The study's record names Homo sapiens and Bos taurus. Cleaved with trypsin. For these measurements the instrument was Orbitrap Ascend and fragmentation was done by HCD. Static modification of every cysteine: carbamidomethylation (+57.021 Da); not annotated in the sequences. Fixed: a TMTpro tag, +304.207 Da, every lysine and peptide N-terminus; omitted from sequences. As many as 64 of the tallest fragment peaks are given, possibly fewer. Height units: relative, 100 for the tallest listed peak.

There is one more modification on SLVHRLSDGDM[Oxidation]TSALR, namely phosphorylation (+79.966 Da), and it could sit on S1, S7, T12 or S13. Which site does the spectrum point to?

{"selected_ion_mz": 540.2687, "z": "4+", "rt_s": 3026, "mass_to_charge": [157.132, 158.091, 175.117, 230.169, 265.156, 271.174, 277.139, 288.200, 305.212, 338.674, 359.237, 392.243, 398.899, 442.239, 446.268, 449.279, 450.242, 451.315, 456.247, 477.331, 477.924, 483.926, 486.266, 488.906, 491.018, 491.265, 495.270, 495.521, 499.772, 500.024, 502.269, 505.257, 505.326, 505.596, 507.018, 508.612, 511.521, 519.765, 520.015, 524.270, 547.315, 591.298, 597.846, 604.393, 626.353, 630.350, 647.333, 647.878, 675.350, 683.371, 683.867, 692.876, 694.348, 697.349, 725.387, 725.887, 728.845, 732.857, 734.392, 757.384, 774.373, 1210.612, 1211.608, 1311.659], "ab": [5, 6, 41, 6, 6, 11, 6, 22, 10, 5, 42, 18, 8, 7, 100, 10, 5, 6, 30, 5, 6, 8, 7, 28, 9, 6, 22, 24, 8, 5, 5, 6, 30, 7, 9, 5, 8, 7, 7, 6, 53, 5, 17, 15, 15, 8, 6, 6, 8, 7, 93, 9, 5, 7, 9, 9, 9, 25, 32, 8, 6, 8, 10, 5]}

SLVHRLS[Phospho]DGDM[Oxidation]TSALR, with S7 as the site. S7, not T12, is consistent with b10+++ at 488.906, y5+ at 547.315 and b10++ at 732.857. When tested against b1+ at 392.243, b2+ at 505.326 and b3+ at 604.393, the placement at S7 holds and the placement at S1 does not. y4+ at 446.268, b10+++ at 488.906 and y5+ at 547.315: consistent with S7, not with S13.

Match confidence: very high
Matched peaks: 158.091 = y1-NH3+, 175.117 = y1+, 265.156 = y5-H2O++, 271.174 = y2-NH3+, 288.200 = y2+, 305.212 = whole tag, 338.674 = y6-H2O++, 359.237 = y3+, 392.243 = b1+, 446.268 = y4+, 449.279 = b5++, 477.331 = a2+, 488.906 = b10+++, 505.326 = b2+, 524.270 = p-CH4SO++++, 547.315 = y5+, 597.846 = b8-H3PO4++, 604.393 = b3+, 626.353 = b9-H3PO4++, 630.350 = y6-CH4SO+, 683.867 = b10-H3PO4++, 694.348 = y6+, 728.845 = y13-H3PO4++, 732.857 = b10++, 757.384 = b11-H3PO4++